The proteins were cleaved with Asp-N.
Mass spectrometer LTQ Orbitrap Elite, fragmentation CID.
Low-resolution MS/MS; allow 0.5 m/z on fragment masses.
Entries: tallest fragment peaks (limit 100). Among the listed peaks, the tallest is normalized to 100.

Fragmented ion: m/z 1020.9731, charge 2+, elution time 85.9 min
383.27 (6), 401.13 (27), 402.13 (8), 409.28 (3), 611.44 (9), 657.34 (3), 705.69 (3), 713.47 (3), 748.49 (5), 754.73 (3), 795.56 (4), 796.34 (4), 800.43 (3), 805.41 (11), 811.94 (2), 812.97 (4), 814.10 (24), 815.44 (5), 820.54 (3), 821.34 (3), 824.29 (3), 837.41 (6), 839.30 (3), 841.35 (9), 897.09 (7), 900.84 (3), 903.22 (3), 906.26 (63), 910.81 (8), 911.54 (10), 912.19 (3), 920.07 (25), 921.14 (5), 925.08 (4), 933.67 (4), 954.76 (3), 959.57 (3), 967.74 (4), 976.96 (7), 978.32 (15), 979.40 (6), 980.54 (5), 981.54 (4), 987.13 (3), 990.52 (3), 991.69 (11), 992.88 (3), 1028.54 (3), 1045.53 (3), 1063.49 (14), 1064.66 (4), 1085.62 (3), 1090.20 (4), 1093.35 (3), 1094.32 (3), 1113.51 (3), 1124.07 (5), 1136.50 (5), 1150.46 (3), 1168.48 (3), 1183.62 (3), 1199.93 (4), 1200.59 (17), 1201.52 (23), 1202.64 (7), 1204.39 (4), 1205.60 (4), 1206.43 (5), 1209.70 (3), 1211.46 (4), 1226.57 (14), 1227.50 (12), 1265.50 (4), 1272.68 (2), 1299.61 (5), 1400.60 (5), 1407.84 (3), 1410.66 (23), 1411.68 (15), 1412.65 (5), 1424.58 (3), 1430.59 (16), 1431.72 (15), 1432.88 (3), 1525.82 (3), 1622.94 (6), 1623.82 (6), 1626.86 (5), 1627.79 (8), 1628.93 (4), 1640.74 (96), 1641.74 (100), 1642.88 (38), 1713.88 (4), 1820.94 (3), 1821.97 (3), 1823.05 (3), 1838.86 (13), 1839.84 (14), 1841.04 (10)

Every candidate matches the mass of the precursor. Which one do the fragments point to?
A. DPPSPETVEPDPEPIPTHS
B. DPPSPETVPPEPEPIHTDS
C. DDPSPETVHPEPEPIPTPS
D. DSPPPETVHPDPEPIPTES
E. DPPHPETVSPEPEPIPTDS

(C)
Compare the matched b and y ions: 1 for A, 3 for B, 19 for C, 3 for D and 6 for E.

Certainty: confident, 99%
Ion assignments: y4-H2O = 383.27; y4 = 401.13; y4 iso1 = 402.13; y6 = 611.44; y15++ = 814.10; y8 = 837.41; b8 = 841.35; y17++ = 906.26; b17++ = 920.07; b9 = 978.32; b9 iso1 = 979.40; y10-H2O = 1045.53; y10 = 1063.49; y10 iso1 = 1064.66; y11 = 1200.59; y12 = 1299.61; b13 = 1430.59; b13 iso1 = 1431.72; y15 = 1626.86; b15 = 1640.74; b15 iso1 = 1641.74; y16 = 1713.88; b17 = 1838.86; b17 iso1 = 1839.84